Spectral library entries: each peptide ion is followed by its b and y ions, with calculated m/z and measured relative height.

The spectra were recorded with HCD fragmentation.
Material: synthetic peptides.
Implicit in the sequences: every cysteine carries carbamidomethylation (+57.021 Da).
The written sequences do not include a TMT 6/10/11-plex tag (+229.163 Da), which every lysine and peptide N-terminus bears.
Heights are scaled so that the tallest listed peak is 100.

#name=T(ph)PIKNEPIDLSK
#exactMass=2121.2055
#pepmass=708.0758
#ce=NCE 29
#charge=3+
mass/charge abundance   label
-----------------------------------
376.276     5           y1
411.184     71          b1
451.281     4           y6(2+)
463.308     7           y2
489.793     9           b4(2+)
546.815     6           b5(2+)
576.392     24          y3
611.336     36          b6(2+)
621.321     2           b3
659.862     3           b7(2+)
691.419     12          y4
716.404     7           b8(2+)
751.453     8           y9(2+)
773.918     13          b9(2+)
804.503     2           y5
830.460     3           b10(2+)
856.522     100         y11(2+)
901.556     20          y6
1030.598    2           y7
1144.641    3           y8

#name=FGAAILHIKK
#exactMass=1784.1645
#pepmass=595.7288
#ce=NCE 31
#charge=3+
mass/charge abundance   label
-----------------------------------
367.270     31          y2(2+)
376.276     68          y1
377.239     34          b1
423.812     100         y3(2+)
470.284     49          b7(2+)
492.342     96          y4(2+)
505.297     49          b3
526.826     11          b8(2+)
548.884     49          y5(2+)
576.334     49          b4
605.426     20          y6(2+)
640.945     28          y7(2+)
676.463     14          y8(2+)
689.418     75          b5
704.974     96          y9(2+)
733.534     67          y2
802.502     96          b6
846.618     36          y3
939.561     35          b7
983.677     35          y4
1052.645    11          b8
1096.761    11          y5

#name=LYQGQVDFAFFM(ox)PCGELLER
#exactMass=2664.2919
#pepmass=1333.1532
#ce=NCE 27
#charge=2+
mass/charge abundance   label
-----------------------------------
175.119     25          y1
343.254     50          b1
506.318     25          b2
634.376     50          b3
819.456     25          b5
918.525     25          b6
973.477     75          y8
1033.552    100         b7
1251.657    25          b9